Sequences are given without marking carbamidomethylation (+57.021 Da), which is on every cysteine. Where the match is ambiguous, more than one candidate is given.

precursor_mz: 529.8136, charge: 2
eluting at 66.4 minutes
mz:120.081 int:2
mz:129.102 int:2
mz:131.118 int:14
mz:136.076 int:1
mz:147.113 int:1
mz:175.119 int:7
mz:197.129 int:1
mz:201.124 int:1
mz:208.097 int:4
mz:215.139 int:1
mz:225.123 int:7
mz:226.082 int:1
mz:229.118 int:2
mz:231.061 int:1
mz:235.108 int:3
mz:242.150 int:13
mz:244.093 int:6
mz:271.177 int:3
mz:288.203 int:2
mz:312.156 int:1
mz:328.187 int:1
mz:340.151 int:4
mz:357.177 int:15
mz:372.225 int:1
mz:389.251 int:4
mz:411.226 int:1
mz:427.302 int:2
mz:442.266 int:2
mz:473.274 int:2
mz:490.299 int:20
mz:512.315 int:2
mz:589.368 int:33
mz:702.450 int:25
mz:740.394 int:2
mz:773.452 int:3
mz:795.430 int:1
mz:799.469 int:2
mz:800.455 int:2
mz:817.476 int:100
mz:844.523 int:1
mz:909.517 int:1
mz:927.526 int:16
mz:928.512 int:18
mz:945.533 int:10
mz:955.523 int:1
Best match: LQDIVTTLR
Posterior probability: 99%
Monoisotopic mass: 1057.6132 Da; Matched intensity: 87%; Bond coverage: 8 of 8; Stretches of unproven order: none
Marked peaks:
mz:120.081 int:2 (unassigned)
mz:129.102 int:2 (unassigned)
mz:131.118 int:14 (unassigned)
mz:136.076 int:1 (unassigned)
mz:147.113 int:1 (unassigned)
mz:175.119 int:7 (y1)
mz:197.129 int:1 (int. TL-H2O)
mz:201.124 int:1 (int. VT)
mz:208.097 int:4 (unassigned)
mz:215.139 int:1 (int. TL)
mz:225.123 int:7 (b2-NH3)
mz:226.082 int:1 (unassigned)
mz:229.118 int:2 (int. DI)
mz:231.061 int:1 (unassigned)
mz:235.108 int:3 (unassigned)
mz:242.150 int:13 (b2)
mz:244.093 int:6 (int. QD)
mz:271.177 int:3 (y2-NH3)
mz:288.203 int:2 (y2)
mz:312.156 int:1 (unassigned)
mz:328.187 int:1 (int. DIV)
mz:340.151 int:4 (b3-NH3)
mz:357.177 int:15 (b3)
mz:372.225 int:1 (y3-NH3)
mz:389.251 int:4 (y3)
mz:411.226 int:1 (unassigned)
mz:427.302 int:2 (unassigned)
mz:442.266 int:2 (unassigned)
mz:473.274 int:2 (y8 2+)
mz:490.299 int:20 (y4)
mz:512.315 int:2 (unassigned)
mz:589.368 int:33 (y5)
mz:702.450 int:25 (y6)
mz:740.394 int:2 (unassigned)
mz:773.452 int:3 (unassigned)
mz:795.430 int:1 (unassigned)
mz:799.469 int:2 (y7-H2O)
mz:800.455 int:2 (y7-NH3)
mz:817.476 int:100 (y7)
mz:844.523 int:1 (unassigned)
mz:909.517 int:1 (unassigned)
mz:927.526 int:16 (y8-H2O)
mz:928.512 int:18 (y8-NH3)
mz:945.533 int:10 (y8)
mz:955.523 int:1 (unassigned)

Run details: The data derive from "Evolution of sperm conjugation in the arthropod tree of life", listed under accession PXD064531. The sample: organism: Cuerna striata; material: spermatostyles (pooled from several males); extract: SDS-PAGE gel slice, in-gel tryptic digest; fraction: gel slice 2. Peptides were produced with trypsin as the protease. The mass spectrometer was Orbitrap Fusion Lumos.